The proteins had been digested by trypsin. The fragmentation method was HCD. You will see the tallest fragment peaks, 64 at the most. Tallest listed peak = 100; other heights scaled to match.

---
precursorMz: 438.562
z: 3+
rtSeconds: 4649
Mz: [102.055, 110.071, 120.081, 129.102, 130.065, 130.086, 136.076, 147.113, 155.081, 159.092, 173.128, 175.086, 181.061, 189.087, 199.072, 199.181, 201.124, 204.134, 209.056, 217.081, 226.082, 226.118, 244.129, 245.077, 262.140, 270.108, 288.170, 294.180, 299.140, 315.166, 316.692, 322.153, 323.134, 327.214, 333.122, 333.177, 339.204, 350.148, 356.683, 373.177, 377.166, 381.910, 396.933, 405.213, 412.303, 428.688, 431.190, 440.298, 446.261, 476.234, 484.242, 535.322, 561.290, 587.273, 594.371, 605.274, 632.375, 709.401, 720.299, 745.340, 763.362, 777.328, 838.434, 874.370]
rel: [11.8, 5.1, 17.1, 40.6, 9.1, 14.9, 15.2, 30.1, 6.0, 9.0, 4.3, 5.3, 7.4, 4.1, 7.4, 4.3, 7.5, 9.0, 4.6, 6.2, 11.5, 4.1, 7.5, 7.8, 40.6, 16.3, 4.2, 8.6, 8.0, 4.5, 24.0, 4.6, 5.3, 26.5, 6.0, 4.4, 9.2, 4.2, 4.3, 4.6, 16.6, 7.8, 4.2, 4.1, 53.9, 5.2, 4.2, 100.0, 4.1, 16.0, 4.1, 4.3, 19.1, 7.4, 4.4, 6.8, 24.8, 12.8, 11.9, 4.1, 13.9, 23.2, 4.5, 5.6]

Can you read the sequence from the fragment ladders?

The precursor has m/z 438.562 and charge 3+, which gives a neutral mass of 1312.664 Da.

Take water plus a proton (19.018) as the start and read the y series from the C-terminus:
y1 147.113: +128.095 = K
y2 262.140: +115.027 = a mass that would fit D
y3 377.166: +115.026 = D
y4 476.234: +99.068 = V
y5 605.274: +129.040 = E
y6 720.299: +115.025 = D
y7 777.328: +57.029 = G
y8 874.370: +97.042 = P
Subtract the last y ion from the whole peptide (MH+): 439.30 = an unread stretch

b series, reading in from the N-terminus, initial value a proton (1.007):
b(n) 327.214: +326.207 = an unread stretch
b(n) 440.298: +113.084 = L/I
b(n) 594.371: +154.073 = a gap (could be G + P, in either order)
b(n) 709.401: +115.030 = D
b(n) 838.434: +129.033 = E

These steps get as far as <gap 326.207>LPGDEVD<gap 115.027>K, leaving the gaps open. Any L could be I.

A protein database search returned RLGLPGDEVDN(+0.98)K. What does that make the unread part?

The gap of 326.207 is RLG, calculated 326.207.
The gap of 115.027 is N(+0.98), calculated 115.027.
Its calculated mass is 1312.662 Da, and the precursor gives 1312.664.

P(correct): 0.99
Ion assignments:
mz,ion
440.298,b4
412.303,a4
262.140,y2
129.102,y1-H2O
147.113,y1
327.214,b3
777.328,y7
377.166,y3
270.108,internal PGD
476.234,y4
130.086,y1-NH3
709.401,b7
720.299,y6
102.055,imm(E)
245.077,internal DE
244.129,y2-H2O
587.273,y5-H2O
605.274,y5
217.081,internal DE-CO
155.081,internal PG
874.370,y8
428.688,y8-H2O(2+)
838.434,b8
594.371,b6
189.087,y3(2+)